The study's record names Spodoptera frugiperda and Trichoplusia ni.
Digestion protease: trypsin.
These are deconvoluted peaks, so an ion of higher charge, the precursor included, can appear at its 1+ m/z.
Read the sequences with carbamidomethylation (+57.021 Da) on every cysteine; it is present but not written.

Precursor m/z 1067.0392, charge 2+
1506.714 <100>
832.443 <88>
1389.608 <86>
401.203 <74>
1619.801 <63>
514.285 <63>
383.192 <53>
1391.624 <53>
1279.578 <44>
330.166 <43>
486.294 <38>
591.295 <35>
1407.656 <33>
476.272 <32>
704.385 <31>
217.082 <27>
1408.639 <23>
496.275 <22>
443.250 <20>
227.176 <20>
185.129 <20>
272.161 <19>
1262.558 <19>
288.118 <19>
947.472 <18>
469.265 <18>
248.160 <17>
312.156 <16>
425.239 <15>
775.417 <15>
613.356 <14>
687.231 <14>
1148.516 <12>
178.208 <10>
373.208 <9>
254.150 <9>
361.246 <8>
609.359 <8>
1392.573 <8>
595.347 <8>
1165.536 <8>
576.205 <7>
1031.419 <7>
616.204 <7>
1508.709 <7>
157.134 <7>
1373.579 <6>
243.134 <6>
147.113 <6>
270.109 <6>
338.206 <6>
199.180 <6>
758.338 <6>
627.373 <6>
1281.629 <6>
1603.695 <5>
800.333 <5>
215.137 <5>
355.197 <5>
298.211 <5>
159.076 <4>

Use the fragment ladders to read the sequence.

Charge 2+ and m/z 1067.0392 put the neutral mass of the precursor at 2132.064 Da.

y ions, from the C-terminus, starting at water plus a proton (19.018):
y1 147.113: +128.095 = K
y2 248.160: +101.047 = T
y3 361.246: +113.086 = L/I
y4 476.272: +115.026 = D
y5 591.295: +115.023 = D
y6 704.385: +113.090 = L/I
y7 775.417: +71.032 = A
y8 832.443: +57.026 = G
y9 947.472: +115.029 = D
y? 1165.536: +218.064 = a gap (could be A + M(+15.99), or M + S, in either order)
y? 1279.578: +114.042 = N
y? 1407.656: +128.078 = Q
y? 1506.714: +99.058 = V
y? 1619.801: +113.087 = L/I
From the last y ion up to MH+: 513.27 = an unassigned stretch

Starting from a proton (1.007), the b series reads from the N-terminus:
b2 185.129: +184.122 = a gap (could be A + L/I, in either order)
b3 272.161: +87.032 = S
b4 401.203: +129.042 = E
b5 514.285: +113.082 = L/I
b6 627.373: +113.088 = L/I

Result: [184.122]SELLVQN[218.064]DGALDDLTK, incomplete where a mass is shown. L stands for leucine or isoleucine, which have the same mass.

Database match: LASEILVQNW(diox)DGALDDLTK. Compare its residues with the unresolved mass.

184.122 = LA (calculated 184.121)
218.064 = W(diox) (calculated 218.069)
Whole peptide: calculated 2132.064 Da, measured 2132.064.

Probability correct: 90%
Peak annotations:
147.113	y1
248.160	y2
361.246	y3
476.272	y4
591.295	y5
704.385	y6
775.417	y7
832.443	y8
947.472	y9
1165.536	y10
1279.578	y11
1407.656	y12
1506.714	y13
1619.801	y14
185.129	b2
272.161	b3
401.203	b4
514.285	b5
627.373	b6
1148.516	y10-NH3
1262.558	y11-NH3
254.150	b3-H2O
383.192	b4-H2O
496.275	b5-H2O
609.359	b6-H2O
157.134	a2
373.208	a4
486.294	a5
159.076	int. AS
199.180	int. IL-CO
217.082	int. SE
227.176	int. IL
243.134	int. EI
270.109	int. ASE-H2O
288.118	int. ASE
312.156	int. SEI-H2O
330.166	int. SEI
443.250	int. SEIL
576.205	int. QNW(diox)D